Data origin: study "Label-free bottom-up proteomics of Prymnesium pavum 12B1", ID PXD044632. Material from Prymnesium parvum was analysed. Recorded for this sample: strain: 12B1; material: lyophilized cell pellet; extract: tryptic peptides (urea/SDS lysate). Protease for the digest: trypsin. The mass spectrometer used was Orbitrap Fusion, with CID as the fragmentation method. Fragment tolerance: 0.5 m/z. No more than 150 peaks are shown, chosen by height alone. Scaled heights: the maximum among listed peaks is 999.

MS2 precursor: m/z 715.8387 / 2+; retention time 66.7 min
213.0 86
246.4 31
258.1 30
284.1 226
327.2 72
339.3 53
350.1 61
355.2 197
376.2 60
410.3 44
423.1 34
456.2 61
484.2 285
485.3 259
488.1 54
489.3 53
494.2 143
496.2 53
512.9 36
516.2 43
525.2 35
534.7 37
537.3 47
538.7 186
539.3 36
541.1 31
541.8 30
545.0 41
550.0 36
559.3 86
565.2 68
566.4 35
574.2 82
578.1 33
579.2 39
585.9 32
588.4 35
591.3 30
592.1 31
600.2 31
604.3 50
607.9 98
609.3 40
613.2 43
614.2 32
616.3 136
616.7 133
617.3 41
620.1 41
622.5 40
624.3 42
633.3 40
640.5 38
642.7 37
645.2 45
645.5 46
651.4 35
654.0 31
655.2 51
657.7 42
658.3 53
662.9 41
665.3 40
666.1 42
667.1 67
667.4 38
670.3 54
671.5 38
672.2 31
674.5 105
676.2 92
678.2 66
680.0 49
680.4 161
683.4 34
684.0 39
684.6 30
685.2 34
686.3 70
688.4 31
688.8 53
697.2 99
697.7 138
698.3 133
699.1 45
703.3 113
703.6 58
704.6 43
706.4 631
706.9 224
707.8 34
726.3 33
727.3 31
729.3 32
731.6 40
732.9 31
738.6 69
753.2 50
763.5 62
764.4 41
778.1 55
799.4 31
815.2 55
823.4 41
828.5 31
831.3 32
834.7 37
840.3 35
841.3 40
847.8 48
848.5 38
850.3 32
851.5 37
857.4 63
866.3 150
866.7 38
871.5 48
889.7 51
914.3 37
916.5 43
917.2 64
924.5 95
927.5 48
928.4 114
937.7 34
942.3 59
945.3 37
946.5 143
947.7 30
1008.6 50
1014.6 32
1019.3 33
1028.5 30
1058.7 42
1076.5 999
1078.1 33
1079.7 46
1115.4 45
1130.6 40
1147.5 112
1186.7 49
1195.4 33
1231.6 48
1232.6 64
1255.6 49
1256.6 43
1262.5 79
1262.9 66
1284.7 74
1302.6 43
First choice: APDAPLQEDAFEK
How sure: 99%
Modifications: none; Error: -6.8 ppm; Intensity explained: 28%; Cleavages seen: 7 of 12; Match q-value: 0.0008; Organism: Prymnesium parvum
Identified fragments:
* 423.1 = y3
* 494.2 = y4
* 609.3 = y5
* 866.3 = y7
* 1076.5 = y9
* 538.7 = y9++
* 1147.5 = y10
* 574.2 = y10++
* 680.4 = y12++
* 284.1 = b3
* 355.2 = b4
* 706.4 = p-H2O++